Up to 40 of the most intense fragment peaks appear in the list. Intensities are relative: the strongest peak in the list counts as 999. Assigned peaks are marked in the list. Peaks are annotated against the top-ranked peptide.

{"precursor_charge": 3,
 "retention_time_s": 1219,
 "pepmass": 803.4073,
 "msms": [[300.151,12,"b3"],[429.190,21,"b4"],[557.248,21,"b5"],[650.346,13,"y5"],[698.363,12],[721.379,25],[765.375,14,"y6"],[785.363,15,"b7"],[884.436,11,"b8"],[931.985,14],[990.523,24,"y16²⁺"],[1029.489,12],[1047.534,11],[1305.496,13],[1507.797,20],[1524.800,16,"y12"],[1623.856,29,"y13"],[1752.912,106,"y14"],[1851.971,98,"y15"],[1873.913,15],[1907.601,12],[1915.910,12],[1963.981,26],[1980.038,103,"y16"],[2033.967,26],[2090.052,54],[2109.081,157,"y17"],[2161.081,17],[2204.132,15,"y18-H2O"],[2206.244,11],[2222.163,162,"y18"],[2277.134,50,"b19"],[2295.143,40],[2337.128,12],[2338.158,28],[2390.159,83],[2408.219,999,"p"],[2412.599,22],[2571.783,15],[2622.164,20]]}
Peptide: ADLEQVEVLQKKFDDFQKDL
Probability correct: 99%
Not ruled out: none in contention
Modified residues: none
Chemical formula: C108H170N26O36
Monoisotopic mass: 2407.2271 Da
Mass error: -11.2 ppm
Bond coverage: 10 of 19
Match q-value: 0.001

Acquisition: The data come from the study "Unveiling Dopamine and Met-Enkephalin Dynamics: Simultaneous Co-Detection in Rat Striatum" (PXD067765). Source species: Rattus norvegicus. Sample conditions: material: striatal slice releasate; extract: C18 microbead capture. A protease was not used on the sample before the peptides were measured. The instrument was timsTOF Pro 2.